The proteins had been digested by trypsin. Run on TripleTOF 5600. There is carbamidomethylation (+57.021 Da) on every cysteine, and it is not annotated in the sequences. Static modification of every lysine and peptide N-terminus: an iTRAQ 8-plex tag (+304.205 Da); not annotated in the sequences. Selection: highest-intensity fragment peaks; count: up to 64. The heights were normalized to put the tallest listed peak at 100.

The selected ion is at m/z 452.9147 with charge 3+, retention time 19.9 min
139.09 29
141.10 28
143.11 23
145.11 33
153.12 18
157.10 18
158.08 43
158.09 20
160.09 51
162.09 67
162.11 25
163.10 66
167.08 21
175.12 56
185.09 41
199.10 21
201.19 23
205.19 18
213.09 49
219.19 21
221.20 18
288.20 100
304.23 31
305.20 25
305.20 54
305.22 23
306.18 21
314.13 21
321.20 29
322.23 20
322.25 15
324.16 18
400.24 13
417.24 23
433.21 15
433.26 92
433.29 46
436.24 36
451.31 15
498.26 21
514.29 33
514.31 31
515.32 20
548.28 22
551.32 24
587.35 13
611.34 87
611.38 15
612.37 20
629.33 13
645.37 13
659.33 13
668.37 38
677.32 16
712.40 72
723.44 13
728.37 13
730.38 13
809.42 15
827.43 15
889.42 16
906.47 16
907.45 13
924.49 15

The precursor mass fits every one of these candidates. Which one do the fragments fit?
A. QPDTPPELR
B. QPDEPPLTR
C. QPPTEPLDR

A
Matches among the b and y ions: 10 for A, 5 for B and 6 for C.

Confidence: almost certain, 99%
Ion assignments:
y1: 175.12
y2: 288.20
y3: 417.24
y4: 514.31
y5: 611.34
y5++: 306.18
y6: 712.40
y7: 827.43
y8: 924.49
b1: 433.26
y1-NH3: 158.09
y7-H2O: 809.42
y8-H2O: 906.47
y8-NH3: 907.45
internal PDT: 314.13